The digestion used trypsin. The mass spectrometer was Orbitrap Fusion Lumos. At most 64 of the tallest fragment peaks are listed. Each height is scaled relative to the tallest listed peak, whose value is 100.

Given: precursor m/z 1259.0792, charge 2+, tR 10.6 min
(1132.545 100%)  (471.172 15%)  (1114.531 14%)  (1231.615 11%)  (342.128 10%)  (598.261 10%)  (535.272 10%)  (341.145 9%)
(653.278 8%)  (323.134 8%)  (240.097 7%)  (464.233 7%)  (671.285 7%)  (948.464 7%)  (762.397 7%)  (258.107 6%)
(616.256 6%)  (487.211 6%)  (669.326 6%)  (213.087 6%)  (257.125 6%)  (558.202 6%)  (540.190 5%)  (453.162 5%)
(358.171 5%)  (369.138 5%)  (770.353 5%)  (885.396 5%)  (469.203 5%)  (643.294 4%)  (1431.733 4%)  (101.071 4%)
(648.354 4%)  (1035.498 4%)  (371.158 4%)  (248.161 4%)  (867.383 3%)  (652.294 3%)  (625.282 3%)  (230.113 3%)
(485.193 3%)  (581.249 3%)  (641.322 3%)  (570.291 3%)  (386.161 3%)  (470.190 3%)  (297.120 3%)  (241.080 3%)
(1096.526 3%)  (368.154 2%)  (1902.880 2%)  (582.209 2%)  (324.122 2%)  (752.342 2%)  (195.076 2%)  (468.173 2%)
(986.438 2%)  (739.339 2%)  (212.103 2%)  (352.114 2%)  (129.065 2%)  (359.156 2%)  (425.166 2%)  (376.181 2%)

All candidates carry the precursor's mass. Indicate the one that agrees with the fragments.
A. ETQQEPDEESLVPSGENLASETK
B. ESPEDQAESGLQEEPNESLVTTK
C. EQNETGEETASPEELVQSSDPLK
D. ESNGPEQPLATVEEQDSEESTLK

A, that is, ETQQEPDEESLVPSGENLASETK. A count of matched b and y ions gives 13 for A, 2 for B, 1 for C and 1 for D.

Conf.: secure, 99%
Annotation: 101.07 = Q immonium | 212.10 = int. TQ-H2O | 213.09 = b2-H2O | 230.11 = int. TQ | 240.10 = int. QE-H2O | 248.16 = y2 | 257.13 = int. QQ | 258.11 = int. QE | 341.15 = b3-H2O | 342.13 = b3-NH3 | 358.17 = int. TQQ | 359.16 = b3 | 371.16 = int. PSGE | 464.23 = y4 | 469.20 = b4-H2O | 470.19 = b4-NH3 | 471.17 = int. EPDE | 487.21 = b4 | 535.27 = y5 | 558.20 = int. PDEES | 616.26 = b5 | 648.35 = y6 | 671.29 = int. PDEESL | 762.40 = y7 | 948.46 = y9 | 1035.50 = y10 | 1114.53 = y11-H2O | 1132.55 = y11 | 1231.62 = y12 | 1431.73 = y14